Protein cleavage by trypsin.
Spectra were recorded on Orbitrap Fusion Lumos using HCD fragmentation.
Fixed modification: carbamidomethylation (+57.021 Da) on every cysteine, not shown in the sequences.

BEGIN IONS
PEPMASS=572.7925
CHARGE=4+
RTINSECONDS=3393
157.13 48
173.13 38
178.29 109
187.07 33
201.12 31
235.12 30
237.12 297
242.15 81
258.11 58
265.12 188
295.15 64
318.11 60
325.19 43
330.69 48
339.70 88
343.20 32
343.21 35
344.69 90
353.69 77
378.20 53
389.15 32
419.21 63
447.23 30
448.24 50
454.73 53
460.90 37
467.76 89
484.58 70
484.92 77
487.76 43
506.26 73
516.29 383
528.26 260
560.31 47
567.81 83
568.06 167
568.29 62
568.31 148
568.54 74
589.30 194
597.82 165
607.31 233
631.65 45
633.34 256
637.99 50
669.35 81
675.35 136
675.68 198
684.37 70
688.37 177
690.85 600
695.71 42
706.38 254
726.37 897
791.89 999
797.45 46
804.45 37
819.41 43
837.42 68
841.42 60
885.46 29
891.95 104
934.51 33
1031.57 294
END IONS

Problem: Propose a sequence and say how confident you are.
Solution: TYLQTVMADAYPHLHVTAEK
How sure: 99%
Competing matches: nothing close

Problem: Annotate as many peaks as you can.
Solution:
mz,ion
173.13,int(TV-CO)
187.07,int(AD)
201.12,int(TV)
235.12,int(PH)
237.12,a2
242.15,int(LQ)
258.11,int(ADA)
265.12,b2
318.11,int(MAD)
325.19,int(LQT-H2O)
343.20,int(LQT)
378.20,b3
389.15,int(MADA)
448.24,y4
460.90,y12 3+
467.76,y8 2+
484.58,y13 3+
484.92,y13 3+ 13C
506.26,b4
516.29,y9 2+
528.26,y14 3+
568.29,prec-H2O 4+
568.54,prec-NH3 4+
589.30,b5-H2O
597.82,y10 2+
607.31,b5
633.34,y11 2+
675.35,y18 3+
675.68,y18 3+ 13C
684.37,y6
688.37,b6-H2O
690.85,y12 2+
706.38,b6
726.37,y13 2+
791.89,y14 2+
797.45,y7
819.41,b7-H2O
837.42,b7
841.42,y15 2+
891.95,y16 2+
934.51,y8
1031.57,y9

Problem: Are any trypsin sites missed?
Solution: No, none.

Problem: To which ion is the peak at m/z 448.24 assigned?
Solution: The signal at m/z 448.24 corresponds to y4, namely the last 4 residues (TAEK), charge 1+.

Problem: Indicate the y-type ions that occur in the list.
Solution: y4, y6, y7, y8, y9, y10, y11, y12, y13, y14, y15, y16 and y18.

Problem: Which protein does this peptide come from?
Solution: mRNA endoribonuclease toxin LS (rnlA, P52129), residues 209 to 228.